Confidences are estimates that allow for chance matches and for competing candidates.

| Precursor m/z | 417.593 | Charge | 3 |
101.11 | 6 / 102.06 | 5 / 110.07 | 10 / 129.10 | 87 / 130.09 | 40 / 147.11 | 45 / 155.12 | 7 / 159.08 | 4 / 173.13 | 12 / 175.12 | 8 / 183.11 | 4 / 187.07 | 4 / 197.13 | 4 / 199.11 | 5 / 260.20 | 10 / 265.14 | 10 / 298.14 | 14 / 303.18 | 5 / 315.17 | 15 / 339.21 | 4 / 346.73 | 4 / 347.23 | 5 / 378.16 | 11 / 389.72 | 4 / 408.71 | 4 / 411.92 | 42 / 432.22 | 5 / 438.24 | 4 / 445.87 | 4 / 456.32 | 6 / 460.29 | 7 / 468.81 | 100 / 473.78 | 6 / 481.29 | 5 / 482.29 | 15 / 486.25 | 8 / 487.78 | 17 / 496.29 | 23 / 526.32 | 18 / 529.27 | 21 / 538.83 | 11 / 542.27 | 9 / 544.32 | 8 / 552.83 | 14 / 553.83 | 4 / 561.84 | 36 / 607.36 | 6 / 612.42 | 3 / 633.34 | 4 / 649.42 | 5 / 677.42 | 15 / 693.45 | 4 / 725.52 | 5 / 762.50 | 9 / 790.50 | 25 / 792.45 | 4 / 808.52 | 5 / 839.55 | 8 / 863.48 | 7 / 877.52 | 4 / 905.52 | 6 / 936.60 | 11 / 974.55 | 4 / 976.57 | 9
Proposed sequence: KADPNLRPVLK
Confidence: high, 99%
PTMs: none
Molecular formula: C56H99N17O15
Calculated monoisotopic mass: 1249.7507 Da
Intensity explained: 68%
Source protein: Small ribosomal subunit protein uS9 (rpsI, A0A1M6GB14)
Precursor neutral mass: 1249.757 Da
Termini: one end was not made by the enzyme
Identified fragments:
101.11 | 6 [a_1] / 102.06 | 5 [?] / 110.07 | 10 [?] / 129.10 | 87 [y_1-H2O] / 130.09 | 40 [y_1-NH3] / 147.11 | 45 [y_1] / 155.12 | 7 [?] / 159.08 | 4 [int AD-CO] / 173.13 | 12 [?] / 175.12 | 8 [?] / 183.11 | 4 [b_2-NH3] / 187.07 | 4 [int AD] / 197.13 | 4 [int PV] / 199.11 | 5 [?] / 260.20 | 10 [y_2] / 265.14 | 10 [?] / 298.14 | 14 [b_3-NH3] / 303.18 | 5 [?] / 315.17 | 15 [b_3] / 339.21 | 4 [?] / 346.73 | 4 [?] / 347.23 | 5 [?] / 378.16 | 11 [?] / 389.72 | 4 [b_7-NH3^2] / 408.71 | 4 [?] / 411.92 | 42 [precursor-NH3^3] / 432.22 | 5 [?] / 438.24 | 4 [b_8-NH3^2] / 445.87 | 4 [?] / 456.32 | 6 [y_4] / 460.29 | 7 [y_8-NH3^2] / 468.81 | 100 [y_8^2] / 473.78 | 6 [?] / 481.29 | 5 [int PNLR] / 482.29 | 15 [?] / 486.25 | 8 [?] / 487.78 | 17 [b_9-NH3^2] / 496.29 | 23 [b_9^2] / 526.32 | 18 [y_9^2] / 529.27 | 21 [?] / 538.83 | 11 [?] / 542.27 | 9 [?] / 544.32 | 8 [b_10-NH3^2] / 552.83 | 14 [b_10^2] / 553.83 | 4 [?] / 561.84 | 36 [y_10^2] / 607.36 | 6 [?] / 612.42 | 3 [y_5] / 633.34 | 4 [?] / 649.42 | 5 [?] / 677.42 | 15 [int PNLRPV] / 693.45 | 4 [?] / 725.52 | 5 [y_6] / 762.50 | 9 [?] / 790.50 | 25 [?] / 792.45 | 4 [?] / 808.52 | 5 [?] / 839.55 | 8 [y_7] / 863.48 | 7 [?] / 877.52 | 4 [?] / 905.52 | 6 [?] / 936.60 | 11 [y_8] / 974.55 | 4 [b_9-NH3] / 976.57 | 9 [?]

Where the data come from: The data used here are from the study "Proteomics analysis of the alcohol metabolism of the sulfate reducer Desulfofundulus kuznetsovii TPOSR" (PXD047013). Species of origin: Desulfofundulus sp. TPOSR. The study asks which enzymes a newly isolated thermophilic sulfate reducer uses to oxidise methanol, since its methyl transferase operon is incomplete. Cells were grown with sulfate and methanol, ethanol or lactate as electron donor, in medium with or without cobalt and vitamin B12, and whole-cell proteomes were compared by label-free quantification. Cell pellets sonicated in Tris-HCl, reduced (DTT), denatured (urea), alkylated (acrylamide), protein aggregation capture on magnetic beads, trypsin digestion, C8 cleanup; nanoLC C18 50 min gradient, Orbitrap Exploris 480 MS/MS, label-free quantification. The digest was prepared with trypsin. Run on Orbitrap Exploris 480, fragmented with HCD.